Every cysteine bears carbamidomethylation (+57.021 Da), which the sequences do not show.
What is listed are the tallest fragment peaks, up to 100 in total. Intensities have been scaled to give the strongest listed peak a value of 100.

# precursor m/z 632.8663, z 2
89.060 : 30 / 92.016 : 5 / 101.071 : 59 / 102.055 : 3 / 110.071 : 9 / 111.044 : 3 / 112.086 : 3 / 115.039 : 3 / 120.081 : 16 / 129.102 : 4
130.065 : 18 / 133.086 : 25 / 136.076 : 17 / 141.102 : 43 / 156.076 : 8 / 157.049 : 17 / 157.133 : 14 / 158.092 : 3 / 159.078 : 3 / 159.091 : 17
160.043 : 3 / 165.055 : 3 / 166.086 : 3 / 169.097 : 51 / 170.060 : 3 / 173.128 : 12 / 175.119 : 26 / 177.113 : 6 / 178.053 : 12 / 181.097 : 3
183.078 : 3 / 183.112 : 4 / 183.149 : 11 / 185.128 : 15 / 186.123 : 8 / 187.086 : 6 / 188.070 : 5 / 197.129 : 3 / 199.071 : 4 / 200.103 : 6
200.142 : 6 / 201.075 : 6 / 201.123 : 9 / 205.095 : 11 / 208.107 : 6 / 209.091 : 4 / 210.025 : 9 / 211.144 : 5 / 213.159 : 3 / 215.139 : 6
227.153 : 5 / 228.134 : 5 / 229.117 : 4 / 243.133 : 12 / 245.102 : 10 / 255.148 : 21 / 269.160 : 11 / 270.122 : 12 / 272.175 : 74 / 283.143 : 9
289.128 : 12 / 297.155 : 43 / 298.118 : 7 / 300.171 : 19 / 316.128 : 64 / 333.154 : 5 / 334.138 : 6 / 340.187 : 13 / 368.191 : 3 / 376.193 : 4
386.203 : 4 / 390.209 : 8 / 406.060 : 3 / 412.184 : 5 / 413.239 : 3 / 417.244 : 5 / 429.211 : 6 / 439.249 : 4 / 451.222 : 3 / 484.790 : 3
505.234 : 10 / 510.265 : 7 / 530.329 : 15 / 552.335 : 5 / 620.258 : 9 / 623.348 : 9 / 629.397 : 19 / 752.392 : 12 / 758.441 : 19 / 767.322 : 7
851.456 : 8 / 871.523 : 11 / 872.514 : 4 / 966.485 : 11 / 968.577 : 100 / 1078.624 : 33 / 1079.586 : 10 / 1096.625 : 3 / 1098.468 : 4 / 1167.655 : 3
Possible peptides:
1. PAQPIEVLLER, 99%
Modified residues: none
Explained intensity: 38%
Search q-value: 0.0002
From protein: Vinexin (Sorbs3, Q9R1Z8)
Protein positions: 325-335
Peak annotations: 175.119 [y(1) +R]; 417.244 [y(3) +LE]; 530.329 [y(4) +L]; 629.397 [y(5) +V]; 758.441 [y(6) +E]; 871.523 [y(7) +I]; 968.577 [y(8) +P]; 484.790 [y(8)^2]; 1096.625 [y(9) +Q]; 169.097 [b(2) +PA]; 297.155 [b(3) +Q]; 158.092 [y(1)-NH3]; 1078.624 [y(9)-H2O]; 376.193 [b(4)-H2O]; 141.102 [a(2)]; 269.160 [a(3)]; 340.187 [internal PIE]; 552.335 [internal PIEVL]; 101.071 [Imm-Q]; 102.055 [Imm-E]; 112.086 [Imm-R-NH3]

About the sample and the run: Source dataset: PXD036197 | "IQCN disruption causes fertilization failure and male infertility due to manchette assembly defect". The sample was taken from Mus musculus. Sample details: strain: C57BL/6J; material: testis; time: 8 weeks of age; extract: calmodulin immunoprecipitation eluate. The peptides result from digestion with trypsin. Analysis was carried out on Q Exactive HF. Processing: isotope clusters collapsed and converted to charge 1; other peaks left as measured.